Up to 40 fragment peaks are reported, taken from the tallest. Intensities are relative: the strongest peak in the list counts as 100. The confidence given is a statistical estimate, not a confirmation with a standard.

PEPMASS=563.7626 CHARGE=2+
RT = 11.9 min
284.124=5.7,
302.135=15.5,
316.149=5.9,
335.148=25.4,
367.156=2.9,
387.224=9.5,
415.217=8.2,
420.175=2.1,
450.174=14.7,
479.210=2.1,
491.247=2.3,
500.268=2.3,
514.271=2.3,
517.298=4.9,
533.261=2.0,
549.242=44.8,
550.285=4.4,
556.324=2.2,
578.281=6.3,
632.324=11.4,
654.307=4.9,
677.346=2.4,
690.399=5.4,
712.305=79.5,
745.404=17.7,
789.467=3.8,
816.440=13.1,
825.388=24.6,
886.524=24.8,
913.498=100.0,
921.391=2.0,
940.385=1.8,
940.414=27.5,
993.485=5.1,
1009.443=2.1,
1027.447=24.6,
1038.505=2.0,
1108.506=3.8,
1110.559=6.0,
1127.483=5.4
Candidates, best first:
* VSDLYVDC(cam)R [firm]
Modified residues: carbamidomethylation on C8
Error: -1.6 ppm
Share of listed intensity explained: 57%
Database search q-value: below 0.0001
Organism: Akkermansia muciniphila
Precursor neutral mass: 1125.511 Da
Ion assignments:
284.124 b3-H2O
302.135 b3
316.149 internal-SDL
335.148 y2
387.224 a4
415.217 b4
450.174 y3
479.210 internal-SDLY
491.247 internal-DLYV
549.242 y4
550.285 a5
578.281 b5
677.346 b6
712.305 y5
825.388 y6
940.414 y7
1009.443 y8-H2O
1027.447 y8

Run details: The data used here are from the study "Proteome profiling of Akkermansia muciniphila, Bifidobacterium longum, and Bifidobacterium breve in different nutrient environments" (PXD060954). The origin of the sample is Akkermansia muciniphila ATCC BAA-835. Recorded for this sample: strain: ATCC BAA-835; treatment: monoculture; medium: BHI base medium; material: cell pellet; time: 24 h. The digestion used trypsin. These spectra were measured on timsTOF Pro.